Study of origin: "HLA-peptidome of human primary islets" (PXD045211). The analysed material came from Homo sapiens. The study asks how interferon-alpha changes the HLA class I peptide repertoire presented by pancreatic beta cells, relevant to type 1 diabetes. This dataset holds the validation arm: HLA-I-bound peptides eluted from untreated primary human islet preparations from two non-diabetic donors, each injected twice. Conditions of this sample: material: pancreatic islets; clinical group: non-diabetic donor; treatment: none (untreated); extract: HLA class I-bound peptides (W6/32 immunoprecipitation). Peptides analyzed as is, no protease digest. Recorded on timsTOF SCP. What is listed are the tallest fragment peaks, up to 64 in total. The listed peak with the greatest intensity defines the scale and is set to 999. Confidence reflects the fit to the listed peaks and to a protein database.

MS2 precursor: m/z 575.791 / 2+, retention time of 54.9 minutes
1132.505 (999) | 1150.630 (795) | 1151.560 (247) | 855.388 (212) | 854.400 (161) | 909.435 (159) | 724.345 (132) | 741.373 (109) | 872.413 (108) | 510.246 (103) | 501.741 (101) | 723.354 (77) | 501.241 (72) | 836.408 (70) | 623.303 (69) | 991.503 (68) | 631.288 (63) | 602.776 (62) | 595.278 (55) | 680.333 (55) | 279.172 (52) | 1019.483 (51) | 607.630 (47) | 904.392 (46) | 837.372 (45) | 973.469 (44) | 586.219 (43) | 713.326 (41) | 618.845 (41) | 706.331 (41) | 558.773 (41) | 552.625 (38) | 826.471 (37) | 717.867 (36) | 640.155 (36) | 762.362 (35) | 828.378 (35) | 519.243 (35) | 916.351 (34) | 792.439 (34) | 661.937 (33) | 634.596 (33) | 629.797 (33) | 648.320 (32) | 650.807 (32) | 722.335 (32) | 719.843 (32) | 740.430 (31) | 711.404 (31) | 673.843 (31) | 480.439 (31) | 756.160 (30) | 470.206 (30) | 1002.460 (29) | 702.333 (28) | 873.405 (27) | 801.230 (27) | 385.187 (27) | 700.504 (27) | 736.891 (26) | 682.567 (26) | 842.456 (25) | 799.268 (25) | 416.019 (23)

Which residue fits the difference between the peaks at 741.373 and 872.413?
The distance between the peaks is 131.040, which fits the residue mass of methionine (M), 131.040.

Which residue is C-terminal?
Leucine or isoleucine, symbol L/I.

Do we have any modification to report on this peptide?
No, none to report.

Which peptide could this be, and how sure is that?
{"QLFNHTMFI": "confident"}

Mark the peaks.
ion	m/z
y2	279.172
b8-H2O 2+	501.241
b8 2+	510.246
b5-NH3	623.303
y5	648.320
b6-NH3	724.345
b6	741.373
y6	762.362
b7-H2O	854.400
b7-NH3	855.388
b7	872.413
b7 13C	873.405
y7	909.435
b8-NH3	1002.460
b8	1019.483

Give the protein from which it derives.
Myosin-10 (MYH10, P35580), residues 485 to 493 (other genes whose proteins hold it: 2).

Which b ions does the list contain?
b6, b7 and b8.